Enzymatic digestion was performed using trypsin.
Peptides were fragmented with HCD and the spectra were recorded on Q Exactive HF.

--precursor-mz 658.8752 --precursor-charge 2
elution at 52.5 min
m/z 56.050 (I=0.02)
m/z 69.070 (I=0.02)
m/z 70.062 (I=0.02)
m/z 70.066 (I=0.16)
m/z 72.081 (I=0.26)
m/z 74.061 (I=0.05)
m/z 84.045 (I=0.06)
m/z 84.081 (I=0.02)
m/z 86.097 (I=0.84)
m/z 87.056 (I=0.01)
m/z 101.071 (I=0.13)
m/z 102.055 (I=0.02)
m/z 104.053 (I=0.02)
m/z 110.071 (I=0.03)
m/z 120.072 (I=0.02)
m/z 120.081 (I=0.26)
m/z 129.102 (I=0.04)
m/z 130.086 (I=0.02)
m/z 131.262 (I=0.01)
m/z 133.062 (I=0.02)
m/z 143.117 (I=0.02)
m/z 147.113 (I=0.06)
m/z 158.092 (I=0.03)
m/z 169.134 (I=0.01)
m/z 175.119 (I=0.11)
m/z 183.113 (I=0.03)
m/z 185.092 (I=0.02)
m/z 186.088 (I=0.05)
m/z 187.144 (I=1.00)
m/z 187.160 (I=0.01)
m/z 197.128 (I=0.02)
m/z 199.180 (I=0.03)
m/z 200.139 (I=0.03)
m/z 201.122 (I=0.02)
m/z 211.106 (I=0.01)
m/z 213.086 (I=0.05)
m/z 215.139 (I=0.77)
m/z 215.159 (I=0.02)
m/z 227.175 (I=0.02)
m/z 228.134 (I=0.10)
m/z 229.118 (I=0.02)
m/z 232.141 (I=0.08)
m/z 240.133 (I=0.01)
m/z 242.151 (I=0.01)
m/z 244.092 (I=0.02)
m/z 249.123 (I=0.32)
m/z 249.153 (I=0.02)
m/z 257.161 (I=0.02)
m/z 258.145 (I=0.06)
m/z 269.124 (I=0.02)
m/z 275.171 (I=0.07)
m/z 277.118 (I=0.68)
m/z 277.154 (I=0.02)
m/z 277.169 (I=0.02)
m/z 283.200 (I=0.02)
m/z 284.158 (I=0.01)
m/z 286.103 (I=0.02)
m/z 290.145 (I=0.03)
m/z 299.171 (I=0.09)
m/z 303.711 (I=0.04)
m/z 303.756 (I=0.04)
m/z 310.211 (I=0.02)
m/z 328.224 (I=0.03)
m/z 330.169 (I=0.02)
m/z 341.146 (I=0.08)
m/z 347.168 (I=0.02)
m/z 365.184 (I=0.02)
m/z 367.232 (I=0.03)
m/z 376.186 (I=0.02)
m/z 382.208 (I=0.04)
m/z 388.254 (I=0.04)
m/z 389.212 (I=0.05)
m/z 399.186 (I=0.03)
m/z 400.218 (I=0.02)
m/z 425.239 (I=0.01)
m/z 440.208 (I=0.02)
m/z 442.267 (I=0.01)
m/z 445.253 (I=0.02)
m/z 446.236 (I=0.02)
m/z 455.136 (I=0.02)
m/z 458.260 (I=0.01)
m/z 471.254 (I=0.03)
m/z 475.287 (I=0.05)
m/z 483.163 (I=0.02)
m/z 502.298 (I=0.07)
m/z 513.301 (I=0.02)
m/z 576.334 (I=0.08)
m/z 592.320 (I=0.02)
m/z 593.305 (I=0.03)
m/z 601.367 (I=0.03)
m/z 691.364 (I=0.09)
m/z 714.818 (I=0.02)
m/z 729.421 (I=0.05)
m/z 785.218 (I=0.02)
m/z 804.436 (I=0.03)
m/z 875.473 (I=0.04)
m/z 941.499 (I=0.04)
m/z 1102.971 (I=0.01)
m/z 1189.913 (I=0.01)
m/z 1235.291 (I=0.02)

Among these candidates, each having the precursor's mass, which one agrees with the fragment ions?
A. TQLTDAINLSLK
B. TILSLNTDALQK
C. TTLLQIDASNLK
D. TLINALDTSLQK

Choice D (TLINALDTSLQK).

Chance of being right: 0.99
What each peak is: 74.061 (a1), 84.045 (immonium Q-NH3), 84.081 (immonium K-NH3), 86.097 (immonium L/I), 87.056 (immonium N), 101.071 (immonium Q), 129.102 (y1-H2O), 130.086 (y1-NH3), 147.113 (y1), 158.092 (internal-NA-CO), 183.113 (internal-SL-H2O), 186.088 (internal-NA), 187.144 (a2), 197.128 (b2-H2O), 199.180 (internal-LI-CO), 200.139 (internal-IN-CO), 201.122 (internal-SL), 215.139 (b2), 227.175 (internal-LI), 228.134 (internal-IN), 229.118 (internal-LD), 242.151 (internal-LQ), 257.161 (y2-H2O), 258.145 (y2-NH3), 275.171 (y2), 299.171 (internal-INA), 310.211 (b3-H2O), 328.224 (b3), 330.169 (internal-LDT), 388.254 (y3), 425.239 (b4-NH3), 442.267 (b4), 458.260 (y4-NH3), 475.287 (y4), 513.301 (b5), 576.334 (y5), 691.364 (y6), 804.436 (y7), 875.473 (y8)